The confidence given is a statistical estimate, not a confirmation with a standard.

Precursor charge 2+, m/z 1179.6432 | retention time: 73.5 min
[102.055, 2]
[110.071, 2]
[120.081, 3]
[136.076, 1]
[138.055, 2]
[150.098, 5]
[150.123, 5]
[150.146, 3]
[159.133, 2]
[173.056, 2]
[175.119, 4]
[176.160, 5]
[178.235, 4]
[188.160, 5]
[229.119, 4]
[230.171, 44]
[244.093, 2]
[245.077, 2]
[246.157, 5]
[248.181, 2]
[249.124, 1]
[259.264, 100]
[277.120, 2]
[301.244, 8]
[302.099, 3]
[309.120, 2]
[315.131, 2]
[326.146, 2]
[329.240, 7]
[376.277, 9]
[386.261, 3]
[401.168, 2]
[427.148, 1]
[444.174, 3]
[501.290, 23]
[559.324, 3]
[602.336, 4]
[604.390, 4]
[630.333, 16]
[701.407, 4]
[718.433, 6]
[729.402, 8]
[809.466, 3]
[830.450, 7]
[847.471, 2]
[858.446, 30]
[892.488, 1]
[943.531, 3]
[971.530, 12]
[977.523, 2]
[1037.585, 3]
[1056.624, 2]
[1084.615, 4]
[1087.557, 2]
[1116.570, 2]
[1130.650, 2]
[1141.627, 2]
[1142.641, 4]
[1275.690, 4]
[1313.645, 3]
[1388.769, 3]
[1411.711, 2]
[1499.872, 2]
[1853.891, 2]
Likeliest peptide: (+229.16)-VGDEVEIIGLQEENK(+100.02)K(+229.16), probability 90%
PTMs: a TMT 6/10/11-plex tag on the N-terminus, succinylation on K15 and a TMT 6/10/11-plex tag on K16; Elemental formula: C97[13C]8H174N22[15N]2O36; Calculated monoisotopic mass: 2357.2732 Da; Share of listed intensity explained: 50%; Source protein: Elongation factor Tu (tuf, P33166); Precursor neutral mass: 2357.272 Da; Order taken from the database: L10-E12
Peak identities: {"y(1)": 376.277, "y(2)": 604.390, "y(3)": 718.433, "y(4)": 847.471, "b(1)": 329.240, "b(2)": 386.261, "b(3)": 501.290, "b(4)": 630.333, "b(5)": 729.402, "b(6)": 858.446, "b(7)": 971.530, "b(8)": 1084.615, "b(9)": 1141.627, "y(3)-NH3": 701.407, "y(4)-NH3": 830.450, "y(6)-NH3": 1087.557, "a(1)": 301.244, "a(4)": 602.336, "a(7)": 943.531, "a(8)": 1056.624, "int. GDE": 302.099, "int. GDEV": 401.168, "imm E": 102.055, "whole tag": 230.171}

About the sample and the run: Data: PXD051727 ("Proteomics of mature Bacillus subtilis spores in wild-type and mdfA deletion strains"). Sample species: Bacillus subtilis PY79. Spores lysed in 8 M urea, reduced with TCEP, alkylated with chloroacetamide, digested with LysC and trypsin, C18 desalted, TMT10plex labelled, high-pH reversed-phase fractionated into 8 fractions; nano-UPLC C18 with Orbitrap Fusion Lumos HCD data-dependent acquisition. The sample: strain: PY79; material: mature spores; extract: high pH reversed-phase peptide fraction; fraction: 1. Protein digestion was performed with trypsin.